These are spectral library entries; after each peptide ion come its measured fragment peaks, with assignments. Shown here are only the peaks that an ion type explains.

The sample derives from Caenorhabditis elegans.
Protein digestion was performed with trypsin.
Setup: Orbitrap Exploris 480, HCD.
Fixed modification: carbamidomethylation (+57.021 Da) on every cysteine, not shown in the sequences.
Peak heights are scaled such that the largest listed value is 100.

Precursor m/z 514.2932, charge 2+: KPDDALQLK
* 129.101 (56%) y1-H2O
* 130.086 (14%) y1-NH3
* 147.112 (28%) y1
* 209.127 (3%) b2-NH3
* 226.154 (12%) b2
* 242.147 (2%) internal LQ
* 242.184 (4%) y2-H2O
* 260.195 (15%) y2
* 302.097 (3%) internal DDA
* 328.114 (6%) internal PDD
* 341.180 (3%) b3
* 370.241 (3%) y3-H2O
* 371.227 (3%) y3-NH3
* 384.700 (3%) b7(2+)
* 388.255 (8%) y3
* 399.151 (9%) internal PDDA
* 415.181 (4%) internal DDAL
* 450.242 (22%) y8(2+)
* 456.207 (4%) b4
* 501.339 (6%) y4
* 505.283 (9%) precursor-H2O(2+)
* 505.778 (38%) precursor-NH3(2+)
* 527.243 (9%) b5
* 572.376 (11%) y5
* 687.403 (14%) y6
* 768.387 (20%) b7
* 802.425 (23%) y7
* 864.448 (2%) b8-NH3
* 881.467 (13%) b8
* 899.478 (100%) y8
Assignment confidence: 0.99

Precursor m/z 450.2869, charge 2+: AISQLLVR
* 157.133 (75%) a2
* 158.091 (1%) y1-NH3
* 173.128 (1%) internal IS-CO
* 175.118 (15%) y1
* 183.111 (1%) internal IS-H2O
* 185.127 (19%) b2
* 201.122 (2%) internal IS
* 216.097 (11%) internal SQ
* 257.158 (2%) y2-NH3
* 272.158 (2%) b3
* 274.187 (4%) y2
* 329.179 (4%) internal ISQ
* 349.710 (2%) y6-NH3(2+)
* 358.225 (1%) y6(2+)
* 370.242 (1%) y3-NH3
* 387.270 (10%) y3
* 442.262 (2%) internal ISQL
* 500.353 (21%) y4
* 611.384 (5%) y5-NH3
* 628.411 (11%) y5
* 697.438 (1%) y6-H2O
* 698.419 (4%) y6-NH3
* 715.442 (100%) y6
* 828.524 (1%) y7
Assignment confidence: 0.99

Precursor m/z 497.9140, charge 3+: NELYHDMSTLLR
* 136.076 (17%) Y immonium
* 175.118 (43%) y1
* 216.097 (48%) a2
* 244.091 (29%) b2
* 288.203 (40%) y2
* 401.284 (35%) y3
* 486.748 (100%) y8(2+)
* 502.331 (30%) y4
* 568.278 (65%) y9(2+)
* 589.364 (61%) y5
* 624.819 (34%) y10(2+)
* 720.405 (44%) y6
* 835.433 (58%) y7
* 972.498 (33%) y8
Assignment confidence: 0.99

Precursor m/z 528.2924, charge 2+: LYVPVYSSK
* 129.101 (21%) y1-H2O
* 130.085 (9%) y1-NH3
* 136.075 (47%) Y immonium
* 147.112 (12%) y1
* 169.133 (9%) internal VP-CO
* 197.128 (11%) internal VP
* 249.158 (92%) a2
* 277.153 (81%) b2
* 321.174 (11%) y3
* 340.682 (18%) y6(2+)
* 360.189 (6%) internal YVP
* 390.214 (4%) y7(2+)
* 447.221 (6%) internal PVYS
* 484.237 (22%) y4
* 583.301 (10%) y5
* 662.350 (6%) y6-H2O
* 680.357 (100%) y6
* 779.423 (36%) y7
* 942.483 (7%) y8
Assignment confidence: 0.99

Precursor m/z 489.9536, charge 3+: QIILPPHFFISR
* 120.080 (92%) F immonium
* 175.118 (32%) y1
* 214.155 (36%) a2
* 224.139 (13%) b2-H2O
* 242.150 (25%) b2
* 403.719 (40%) y6(2+)
* 500.770 (100%) y8(2+)
* 522.305 (15%) y4
* 557.320 (15%) y9(2+)
* 669.367 (49%) y5
* 903.494 (26%) y7
Assignment confidence: 0.99